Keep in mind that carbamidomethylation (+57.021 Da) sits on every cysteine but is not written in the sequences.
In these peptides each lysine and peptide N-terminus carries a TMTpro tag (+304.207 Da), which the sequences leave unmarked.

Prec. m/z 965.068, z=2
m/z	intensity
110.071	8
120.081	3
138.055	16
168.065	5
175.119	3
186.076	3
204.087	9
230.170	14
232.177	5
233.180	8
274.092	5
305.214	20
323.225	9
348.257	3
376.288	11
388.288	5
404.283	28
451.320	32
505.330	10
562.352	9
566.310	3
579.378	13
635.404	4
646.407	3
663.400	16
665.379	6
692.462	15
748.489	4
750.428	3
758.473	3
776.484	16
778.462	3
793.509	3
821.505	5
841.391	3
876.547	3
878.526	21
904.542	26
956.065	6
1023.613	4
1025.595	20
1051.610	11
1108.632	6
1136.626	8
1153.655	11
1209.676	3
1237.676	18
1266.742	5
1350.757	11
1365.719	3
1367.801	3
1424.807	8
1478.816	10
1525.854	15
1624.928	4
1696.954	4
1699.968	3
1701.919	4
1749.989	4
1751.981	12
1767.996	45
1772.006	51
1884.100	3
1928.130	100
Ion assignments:
m/z 120.081: F immonium
m/z 305.214: whole tag
m/z 376.288: a1
m/z 404.283: b1
m/z 451.320: y1
m/z 505.330: b2
m/z 562.352: b3
m/z 579.378: y2
m/z 635.404: a4
m/z 663.400: b4
m/z 692.462: y3
m/z 748.489: a5
m/z 758.473: b5-18
m/z 776.484: b5
m/z 821.505: y4
m/z 876.547: a6
m/z 878.526: y5
m/z 904.542: b6
m/z 956.065: parent-18^2+
m/z 1023.613: a7
m/z 1025.595: y6
m/z 1051.610: b7
m/z 1108.632: b8
m/z 1136.626: y7-17
m/z 1153.655: y7
m/z 1209.676: a9
m/z 1237.676: b9
m/z 1266.742: y8
m/z 1350.757: b10
m/z 1424.807: y10
m/z 1478.816: b11
m/z 1525.854: y11
Shortlist:
1. VTGTLQFGELQK 99%
Modifications: only the fixed ones
Calculated monoisotopic mass: 1928.1228 Da
Explained intensity: 51%
Bonds covered: 11 of 11
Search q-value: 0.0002
Source protein: Chondroitin sulfate proteoglycan 4 (Cspg4, Q00657)
Position in protein: 704-715
Protein's organism: Rattus norvegicus

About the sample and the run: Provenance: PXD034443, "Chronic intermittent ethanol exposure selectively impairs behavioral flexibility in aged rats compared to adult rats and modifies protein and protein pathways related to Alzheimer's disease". Taxon: Rattus norvegicus. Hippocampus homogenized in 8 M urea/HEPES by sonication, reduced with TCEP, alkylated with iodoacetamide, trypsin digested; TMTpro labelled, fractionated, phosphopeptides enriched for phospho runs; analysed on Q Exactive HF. Sample details: material: hippocampus; time: aged (70 weeks old at start); tmt mix: ethanol gavage and water gavage rats; fraction: 11. Digestion: trypsin. The instrument was Q Exactive HF.